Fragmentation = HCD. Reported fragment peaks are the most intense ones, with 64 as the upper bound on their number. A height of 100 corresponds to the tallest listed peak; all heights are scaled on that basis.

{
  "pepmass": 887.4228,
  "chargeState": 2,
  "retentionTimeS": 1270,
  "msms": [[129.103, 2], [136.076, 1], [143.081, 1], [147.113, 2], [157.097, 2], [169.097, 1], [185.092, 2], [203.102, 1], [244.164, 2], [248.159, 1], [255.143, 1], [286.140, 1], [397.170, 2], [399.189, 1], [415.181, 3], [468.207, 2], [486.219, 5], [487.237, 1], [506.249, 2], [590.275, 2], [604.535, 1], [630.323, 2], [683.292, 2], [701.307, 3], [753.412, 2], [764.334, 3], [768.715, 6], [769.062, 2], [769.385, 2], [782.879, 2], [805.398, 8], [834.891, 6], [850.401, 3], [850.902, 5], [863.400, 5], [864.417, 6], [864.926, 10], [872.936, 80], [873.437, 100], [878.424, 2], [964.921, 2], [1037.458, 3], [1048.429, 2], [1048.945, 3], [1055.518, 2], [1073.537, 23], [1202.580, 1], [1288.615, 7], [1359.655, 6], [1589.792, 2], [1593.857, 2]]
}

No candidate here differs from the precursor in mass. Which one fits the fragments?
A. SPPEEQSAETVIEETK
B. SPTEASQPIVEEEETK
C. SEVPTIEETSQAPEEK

Best fit: B
Matched b and y ions: 4 for A, 13 for B and 1 for C.

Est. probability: 0.99
Peaks accounted for:
  129.103 y1-H2O
  147.113 y1
  157.097 a2
  185.092 b2
  248.159 y2
  286.140 b3
  397.170 b4-H2O
  399.189 int. PTEA
  415.181 b4
  468.207 b5-H2O
  486.219 b5
  506.249 y4
  683.292 b7-H2O
  701.307 b7
  764.334 y6
  834.891 y15-H2O 2+
  863.400 y7
  878.424 precursor-H2O 2+
  1055.518 y9-H2O
  1073.537 y9
  1288.615 y11
  1359.655 y12